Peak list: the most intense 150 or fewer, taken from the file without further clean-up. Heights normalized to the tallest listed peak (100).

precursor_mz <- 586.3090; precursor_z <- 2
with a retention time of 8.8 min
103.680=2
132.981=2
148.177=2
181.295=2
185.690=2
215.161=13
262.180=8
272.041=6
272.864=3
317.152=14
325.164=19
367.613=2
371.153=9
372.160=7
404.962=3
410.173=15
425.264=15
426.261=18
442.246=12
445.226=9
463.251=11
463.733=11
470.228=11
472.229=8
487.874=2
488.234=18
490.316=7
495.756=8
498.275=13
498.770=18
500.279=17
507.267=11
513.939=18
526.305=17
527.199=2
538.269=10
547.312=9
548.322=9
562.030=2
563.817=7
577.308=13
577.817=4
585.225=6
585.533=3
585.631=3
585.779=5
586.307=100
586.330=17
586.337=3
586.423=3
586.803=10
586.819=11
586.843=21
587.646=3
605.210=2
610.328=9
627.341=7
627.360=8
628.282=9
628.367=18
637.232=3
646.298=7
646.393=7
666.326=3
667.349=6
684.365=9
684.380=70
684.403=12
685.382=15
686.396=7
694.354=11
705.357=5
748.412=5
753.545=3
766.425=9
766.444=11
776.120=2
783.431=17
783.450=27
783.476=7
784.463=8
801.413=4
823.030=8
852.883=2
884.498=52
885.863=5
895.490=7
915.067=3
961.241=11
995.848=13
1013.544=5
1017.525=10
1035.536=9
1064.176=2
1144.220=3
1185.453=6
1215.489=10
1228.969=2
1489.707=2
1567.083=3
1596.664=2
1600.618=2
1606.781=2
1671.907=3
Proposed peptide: GTETVGTTLRH (secure)
Modifications: none | Calculated mass: 1170.5993 Da | Bonds covered: 7 of 10 | Protein match: Cytochrome P450 2F2 (Cyp2f2, P33267) | Residues: 299-309 | Organism: Mus musculus | Neutral mass: 1170.603 Da
Matched peaks:
precursor++: 586.31
y6: 684.38
y8: 884.50
y7: 783.45
b5: 488.23
y9-NH3++: 498.77
y4: 526.31
y6 isotope: 685.38
y3: 425.26
precursor-H2O++: 577.31
y9-H2O++: 498.28
y9++: 507.27
b5-H2O: 470.23
y5-NH3: 610.33
b4-H2O: 371.15
y7-NH3: 766.43
b7-H2O: 628.28
y5: 627.36
b7: 646.30
y6-NH3: 667.35
y9: 1013.54

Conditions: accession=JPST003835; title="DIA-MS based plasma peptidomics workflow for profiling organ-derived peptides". Sample from Mus musculus. The sample: material: liver; extract: endogenous peptide extract. Protease digestion: not performed. Mass spectrometer: timsTOF HT.